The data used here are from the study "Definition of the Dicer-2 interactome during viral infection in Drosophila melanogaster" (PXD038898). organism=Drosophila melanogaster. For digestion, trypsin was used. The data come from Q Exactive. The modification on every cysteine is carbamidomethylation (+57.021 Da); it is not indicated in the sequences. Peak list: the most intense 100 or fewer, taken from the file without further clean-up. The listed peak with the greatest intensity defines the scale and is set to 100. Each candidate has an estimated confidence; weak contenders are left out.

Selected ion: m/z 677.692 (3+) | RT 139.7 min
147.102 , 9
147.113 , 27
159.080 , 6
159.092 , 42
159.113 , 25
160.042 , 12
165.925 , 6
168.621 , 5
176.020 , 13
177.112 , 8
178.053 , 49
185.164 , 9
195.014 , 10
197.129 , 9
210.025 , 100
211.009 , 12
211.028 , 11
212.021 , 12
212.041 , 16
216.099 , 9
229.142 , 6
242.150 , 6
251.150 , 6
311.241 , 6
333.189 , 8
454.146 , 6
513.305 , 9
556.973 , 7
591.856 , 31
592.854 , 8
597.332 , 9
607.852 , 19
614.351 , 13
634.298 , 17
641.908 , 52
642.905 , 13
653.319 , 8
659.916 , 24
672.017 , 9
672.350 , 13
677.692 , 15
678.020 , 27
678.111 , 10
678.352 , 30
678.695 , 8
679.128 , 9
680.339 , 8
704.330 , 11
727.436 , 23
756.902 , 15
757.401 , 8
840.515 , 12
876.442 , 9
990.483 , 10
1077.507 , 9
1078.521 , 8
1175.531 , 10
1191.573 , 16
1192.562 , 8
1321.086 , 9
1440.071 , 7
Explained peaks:
- 147.11: y(1)
- 159.09: imm. W
- 333.19: y(2)
- 513.31: b(5)
- 597.33: b(6)-17
- 614.35: b(6)
- 634.30: y(4)
- 672.02: precursor-17(3+)
- 672.35: precursor-17(3+)+i
- 677.69: precursor(3+)
- 678.02: precursor(3+)+i
- 678.35: precursor(3+)+2i
- 727.44: b(7)
- 756.90: b(14)(2+)
- 757.40: b(14)(2+)+i
- 840.52: b(8)
- 876.44: y(6)
- 990.48: y(7)
- 1077.51: y(8)
- 1191.57: y(9)
Candidate: KGDVLTLLNSNNKDWWK 99%
Modified residues: none
Molecular formula: C92H143N25O27
Calculated monoisotopic mass: 2030.0585 Da
Intensity explained: 35%
Bond coverage: 11 of 16
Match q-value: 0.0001
From protein: Spectrin alpha chain (alpha-Spec, P13395)
Measured neutral mass: 2030.054 Da